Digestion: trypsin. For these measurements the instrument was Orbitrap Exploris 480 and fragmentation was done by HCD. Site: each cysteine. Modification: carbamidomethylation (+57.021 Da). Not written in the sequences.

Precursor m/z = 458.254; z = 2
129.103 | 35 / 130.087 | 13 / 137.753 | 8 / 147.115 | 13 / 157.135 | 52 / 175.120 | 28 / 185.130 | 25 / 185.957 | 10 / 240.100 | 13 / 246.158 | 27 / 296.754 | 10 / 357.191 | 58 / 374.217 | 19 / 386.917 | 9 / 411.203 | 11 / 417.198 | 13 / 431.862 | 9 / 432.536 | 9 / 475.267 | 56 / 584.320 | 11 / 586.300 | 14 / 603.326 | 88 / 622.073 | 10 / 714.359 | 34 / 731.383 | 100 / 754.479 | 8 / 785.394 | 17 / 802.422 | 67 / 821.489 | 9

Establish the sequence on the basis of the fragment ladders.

From precursor m/z 458.254 and charge 2+, the neutral mass comes to 914.493 Da.

Reading from the C-terminal end, the y series starts at water plus a proton (19.018):
y1 175.120: +156.102 = R
y2 246.158: +71.038 = A
y3 374.217: +128.059 = Q
y4 475.267: +101.050 = T
y5 603.326: +128.059 = Q
y6 731.383: +128.057 = Q
y7 802.422: +71.039 = A
MH+ minus the last y ion: 113.08 = L/I

Result: LAQQTQAR, 914.493 Da (calculated). Telling L from I takes more than these masses.

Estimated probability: 0.99
Matched peaks:
157.135	a2
175.120	y1
185.130	b2
246.158	y2
357.191	y3-NH3
374.217	y3
475.267	y4
586.300	y5-NH3
603.326	y5
714.359	y6-NH3
731.383	y6
785.394	y7-NH3
802.422	y7